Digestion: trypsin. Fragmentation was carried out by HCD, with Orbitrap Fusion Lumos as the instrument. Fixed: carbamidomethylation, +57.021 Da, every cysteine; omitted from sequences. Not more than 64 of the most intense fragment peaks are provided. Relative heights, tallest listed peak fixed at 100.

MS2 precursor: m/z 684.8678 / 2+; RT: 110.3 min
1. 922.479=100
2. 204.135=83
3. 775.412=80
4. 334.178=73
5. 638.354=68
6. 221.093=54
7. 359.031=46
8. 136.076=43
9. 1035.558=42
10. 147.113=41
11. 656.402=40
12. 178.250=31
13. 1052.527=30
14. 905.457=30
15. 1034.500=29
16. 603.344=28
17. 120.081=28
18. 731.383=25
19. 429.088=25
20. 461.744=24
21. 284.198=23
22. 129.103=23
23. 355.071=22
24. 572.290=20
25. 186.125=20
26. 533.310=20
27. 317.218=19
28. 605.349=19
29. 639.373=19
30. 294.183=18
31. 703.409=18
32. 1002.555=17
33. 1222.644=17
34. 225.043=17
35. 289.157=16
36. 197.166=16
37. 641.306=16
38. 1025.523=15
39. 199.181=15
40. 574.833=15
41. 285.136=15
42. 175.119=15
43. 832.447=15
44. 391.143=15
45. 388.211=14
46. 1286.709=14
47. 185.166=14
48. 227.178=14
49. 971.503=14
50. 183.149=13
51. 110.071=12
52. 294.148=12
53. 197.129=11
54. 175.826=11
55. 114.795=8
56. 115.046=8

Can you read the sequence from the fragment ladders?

The uncharged mass of the precursor at m/z 684.8678 (2+) is 1367.721 Da.

Starting from water plus a proton (19.018), the y series reads from the C-terminus:
y1 147.113: +128.095 = K
y2 204.135: +57.022 = G
y3 317.218: +113.083 = L/I
y? 638.354: +321.136 = a gap that this step does not resolve
y? 775.412: +137.058 = H
y? 922.479: +147.067 = F
y? 1035.558: +113.079 = L/I
The gap from the last y ion to the whole peptide (MH+) is 333.17, which corresponds to a gap that this step does not resolve

b-ion ladder, read starting at the N-terminus, from a single proton (1.007):
b2 221.093: +220.086 = a gap that could be G + Y
b3 334.178: +113.085 = L/I
b? 731.383: +397.205 = a gap that this step does not resolve
b? 905.457: +174.074 = a gap consistent with S + S
b? 1052.527: +147.070 = F
b? 1222.644: +170.117 = a gap that could be A + V, or G + L/I
Remaining mass between the last b ion and MH+ - H2O: 128.07 = K

These steps get as far as <gap 220.086>LLFH<gap 174.074>FLGK, leaving the gaps open. I and L are not distinguished.

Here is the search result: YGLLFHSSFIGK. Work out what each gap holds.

220.086: YG, 220.085 by calculation
174.074: SS, 174.064 by calculation
Total: 1367.724 Da calculated, 1367.721 Da from the precursor.

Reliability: 99%
Fragment ions: [(147.113, "y1"), (204.135, "y2"), (317.218, "y3"), (638.354, "y6"), (775.412, "y7"), (388.211, "y7^2+"), (922.479, "y8"), (461.744, "y8^2+"), (1035.558, "y9"), (574.833, "y10^2+"), (603.344, "y11^2+"), (221.093, "b2"), (334.178, "b3"), (731.383, "b6"), (905.457, "b8"), (1052.527, "b9"), (1222.644, "b11"), (129.103, "y1-H2O"), (186.125, "y2-H2O"), (533.310, "y5-H2O"), (1034.500, "b9-H2O"), (199.181, "int(LL-CO)"), (227.178, "int(LL)"), (284.198, "int(GLL)"), (285.136, "int(FH)"), (110.071, "H immonium"), (120.081, "F immonium"), (136.076, "Y immonium")]